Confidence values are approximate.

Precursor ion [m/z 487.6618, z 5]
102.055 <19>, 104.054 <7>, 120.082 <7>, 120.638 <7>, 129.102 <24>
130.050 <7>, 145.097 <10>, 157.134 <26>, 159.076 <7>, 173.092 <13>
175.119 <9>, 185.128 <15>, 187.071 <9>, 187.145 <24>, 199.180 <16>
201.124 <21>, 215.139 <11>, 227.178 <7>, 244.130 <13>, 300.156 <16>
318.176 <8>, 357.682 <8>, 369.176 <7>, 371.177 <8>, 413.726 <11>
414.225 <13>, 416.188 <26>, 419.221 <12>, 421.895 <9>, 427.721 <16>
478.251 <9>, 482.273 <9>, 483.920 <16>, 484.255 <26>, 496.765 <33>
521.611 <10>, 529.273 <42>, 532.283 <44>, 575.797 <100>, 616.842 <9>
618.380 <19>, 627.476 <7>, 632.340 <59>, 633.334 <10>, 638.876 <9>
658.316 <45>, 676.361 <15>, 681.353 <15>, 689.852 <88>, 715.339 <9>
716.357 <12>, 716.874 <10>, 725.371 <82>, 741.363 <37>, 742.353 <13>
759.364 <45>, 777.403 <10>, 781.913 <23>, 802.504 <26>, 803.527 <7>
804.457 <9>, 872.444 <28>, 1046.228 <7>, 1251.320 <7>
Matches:
1. SRGDLETLLADLSAGMKEKTGGGK - fairly confident, 90%
Chemical formula: C101H176N30O37S; Calculated monoisotopic mass: 2433.2533 Da; Explained intensity: 73%; Bond coverage: 15 of 23; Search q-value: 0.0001; Protein: Sel1 domain protein repeat-containing protein (Amuc_2163, B2UPU2); Position in protein: 280-303; Precursor neutral mass: 2433.273 Da; Order not fixed by the main ion series: S1-D4, G15-M16, E18-K19, G21-K24
Peak annotations:
mz,ion
318.176,y(4)
419.221,y(5) +T
676.361,y(7) +EK
804.457,y(8) +K
496.765,y(10)++ +GM
532.283,y(11)++ +A
575.797,y(12)++ +S
632.340,y(13)++ +L
421.895,y(13)+++
689.852,y(14)++ +D
725.371,y(15)++ +A
483.920,y(15)+++
781.913,y(16)++ +L
521.611,y(16)+++
416.188,b(4)
529.273,b(5) +L
658.316,b(6) +E
759.364,b(7) +T
872.444,b(8) +L
129.102,y(1)-H2O
244.130,y(3)-NH3
371.177,b(7)-H2O++
427.721,b(8)-H2O++
484.255,parent-NH3^5
157.134,LA-CO internal
159.076,SA internal
185.128,LA internal
187.071,AD internal
187.145,TL-CO internal
201.124,LS internal
215.139,TL internal
300.156,LAD internal
102.055,immonium E
104.054,immonium M

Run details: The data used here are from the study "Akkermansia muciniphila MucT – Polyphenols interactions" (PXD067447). The sample was prepared from Akkermansia muciniphila ATCC BAA-835. Sample conditions: strain: MucT (ATCC BAA-835); material: cells; medium: basal medium; treatment: vehicle control; time: 21 h. Protein cleavage by trypsin. The instrument in this experiment was Orbitrap Exploris 480; ions were fragmented by HCD.